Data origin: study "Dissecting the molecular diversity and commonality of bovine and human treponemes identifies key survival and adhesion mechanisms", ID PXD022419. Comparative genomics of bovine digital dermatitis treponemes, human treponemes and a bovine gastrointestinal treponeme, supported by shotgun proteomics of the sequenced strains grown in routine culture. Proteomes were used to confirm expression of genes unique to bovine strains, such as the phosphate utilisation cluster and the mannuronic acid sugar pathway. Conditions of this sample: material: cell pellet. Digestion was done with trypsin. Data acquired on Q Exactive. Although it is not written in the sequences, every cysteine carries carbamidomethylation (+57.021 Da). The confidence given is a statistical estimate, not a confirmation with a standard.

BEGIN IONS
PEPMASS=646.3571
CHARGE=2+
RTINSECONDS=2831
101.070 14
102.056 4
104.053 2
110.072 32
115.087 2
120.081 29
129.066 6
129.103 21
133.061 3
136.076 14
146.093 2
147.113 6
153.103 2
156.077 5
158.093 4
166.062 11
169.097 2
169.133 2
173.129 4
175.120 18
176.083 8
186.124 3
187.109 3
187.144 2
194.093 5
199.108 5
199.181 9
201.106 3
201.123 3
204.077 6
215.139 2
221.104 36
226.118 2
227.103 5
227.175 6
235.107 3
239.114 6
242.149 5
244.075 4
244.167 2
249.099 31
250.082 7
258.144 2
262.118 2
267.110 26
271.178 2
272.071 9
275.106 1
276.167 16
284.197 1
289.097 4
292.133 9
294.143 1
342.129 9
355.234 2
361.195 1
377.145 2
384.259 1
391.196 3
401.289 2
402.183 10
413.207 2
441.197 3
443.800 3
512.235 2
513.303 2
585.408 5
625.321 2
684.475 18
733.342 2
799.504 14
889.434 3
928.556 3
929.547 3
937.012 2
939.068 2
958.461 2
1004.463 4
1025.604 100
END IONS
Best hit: EHPEDVALLIR - 50%; EHPEDVALLLR - 50%
Neutral mass: 1290.700 Da
Labelled peaks, taking the likeliest candidate:
a_1: 102.056
imm H: 110.072
y_1-NH3: 158.093
y_1: 175.120
internal PE-CO: 199.108
internal LL-CO: 199.181
internal PE: 227.103
internal LL: 227.175
a_2: 239.114
b_2-H2O: 249.099
b_2: 267.110
y_2-NH3: 271.178
internal VAL: 284.197
internal PED: 342.129
y_3-NH3: 384.259
y_3: 401.289
internal PEDV: 441.197
internal PEDVA: 512.235
y_9^2: 513.303
y_5: 585.408
internal PEDVAL: 625.321
y_6: 684.475
y_7: 799.504
y_8: 928.556
y_9: 1025.604